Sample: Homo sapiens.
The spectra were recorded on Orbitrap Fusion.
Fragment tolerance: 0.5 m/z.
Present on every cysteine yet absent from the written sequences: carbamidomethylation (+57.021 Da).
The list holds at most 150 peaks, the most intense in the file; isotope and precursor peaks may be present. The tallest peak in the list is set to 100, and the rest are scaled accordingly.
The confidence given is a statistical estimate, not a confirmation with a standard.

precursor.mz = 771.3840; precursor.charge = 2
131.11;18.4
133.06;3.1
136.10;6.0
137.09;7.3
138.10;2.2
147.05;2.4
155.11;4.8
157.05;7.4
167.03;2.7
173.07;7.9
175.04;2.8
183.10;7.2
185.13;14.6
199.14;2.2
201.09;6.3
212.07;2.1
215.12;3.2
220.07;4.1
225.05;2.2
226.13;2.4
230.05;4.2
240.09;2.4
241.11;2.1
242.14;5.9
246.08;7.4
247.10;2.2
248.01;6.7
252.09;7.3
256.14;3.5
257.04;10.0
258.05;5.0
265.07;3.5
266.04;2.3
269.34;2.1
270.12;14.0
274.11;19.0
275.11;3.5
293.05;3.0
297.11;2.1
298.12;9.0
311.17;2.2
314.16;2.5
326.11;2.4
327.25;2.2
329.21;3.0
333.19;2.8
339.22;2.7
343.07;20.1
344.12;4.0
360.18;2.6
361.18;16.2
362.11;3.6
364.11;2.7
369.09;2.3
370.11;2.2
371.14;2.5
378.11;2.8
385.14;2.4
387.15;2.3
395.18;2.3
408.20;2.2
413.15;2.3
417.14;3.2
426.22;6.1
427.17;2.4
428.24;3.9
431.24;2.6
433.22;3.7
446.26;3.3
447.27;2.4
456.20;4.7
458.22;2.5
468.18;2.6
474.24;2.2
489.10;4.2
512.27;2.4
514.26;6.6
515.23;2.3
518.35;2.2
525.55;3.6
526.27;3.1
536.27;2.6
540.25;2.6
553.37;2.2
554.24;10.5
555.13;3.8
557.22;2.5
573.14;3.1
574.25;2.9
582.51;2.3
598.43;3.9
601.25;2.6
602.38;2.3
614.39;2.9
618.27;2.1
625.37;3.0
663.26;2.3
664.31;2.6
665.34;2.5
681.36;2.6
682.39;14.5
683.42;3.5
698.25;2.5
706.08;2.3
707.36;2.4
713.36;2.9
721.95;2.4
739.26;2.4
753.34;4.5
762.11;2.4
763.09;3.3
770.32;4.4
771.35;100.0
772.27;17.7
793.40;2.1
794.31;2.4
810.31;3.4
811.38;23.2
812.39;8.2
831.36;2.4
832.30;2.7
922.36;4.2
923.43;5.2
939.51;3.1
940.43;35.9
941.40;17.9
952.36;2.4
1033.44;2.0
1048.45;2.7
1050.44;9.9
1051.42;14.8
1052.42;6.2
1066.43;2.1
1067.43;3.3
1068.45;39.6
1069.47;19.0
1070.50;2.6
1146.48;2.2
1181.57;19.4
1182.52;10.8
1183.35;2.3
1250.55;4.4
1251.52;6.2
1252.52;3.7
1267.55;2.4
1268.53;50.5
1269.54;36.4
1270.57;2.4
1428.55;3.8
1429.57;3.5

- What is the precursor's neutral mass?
  In daltons, 1540.753, from (m/z − 1.00728) × 2.

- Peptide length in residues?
  Its length is 12 residues.

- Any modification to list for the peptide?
  Yes, record a heavy SILAC label on R12.

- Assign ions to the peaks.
  167.03 is y(1)-H2O, 185.13 is y(1), 246.08 is a(2), 256.14 is b(2)-H2O, 257.04 is b(2)-NH3, 274.11 is b(2), 298.12 is y(2), 333.19 is a(3), 343.07 is b(3)-H2O, 361.18 is b(3), 362.11 is b(3) isotope, 408.20 is y(3)-H2O, 426.22 is y(3), 427.17 is y(3) isotope, 446.26 is a(4), 456.20 is b(4)-H2O, 474.24 is b(4), 536.27 is y(4)-H2O, 554.24 is y(4), 555.13 is y(4) isotope, 664.31 is y(5)-H2O, 682.39 is y(5), 683.42 is y(5) isotope, 713.36 is b(6)-H2O, 793.40 is y(6)-H2O, 811.38 is y(6), 812.39 is y(6) isotope, 922.36 is y(7)-H2O, 923.43 is y(7)-NH3, 940.43 is y(7), 941.40 is y(7) isotope, 1050.44 is y(8)-H2O, 1051.42 is y(8)-NH3, 1052.42 is y(8)-NH3 isotope, 1068.45 is y(8), 1069.47 is y(8) isotope, 1181.57 is y(9), 1182.52 is y(9) isotope, 1250.55 is y(10)-H2O, 1251.52 is y(10)-NH3, 1252.52 is y(10)-NH3 isotope, 1268.53 is y(10), 1269.54 is y(10) isotope, 1428.55 is y(11), 1429.57 is y(11) isotope

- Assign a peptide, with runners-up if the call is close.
  - ICSLQEEQQQLR[Label:13C(6)15N(4)], probability 99%

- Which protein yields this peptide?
  RUN and FYVE domain-containing protein 1 (RUFY1, Q96T51), residues 350 to 361.

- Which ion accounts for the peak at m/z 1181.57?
  m/z 1181.57 is identified as y(9), representing the last 9 residues (LQEEQQQLR), charge 1+.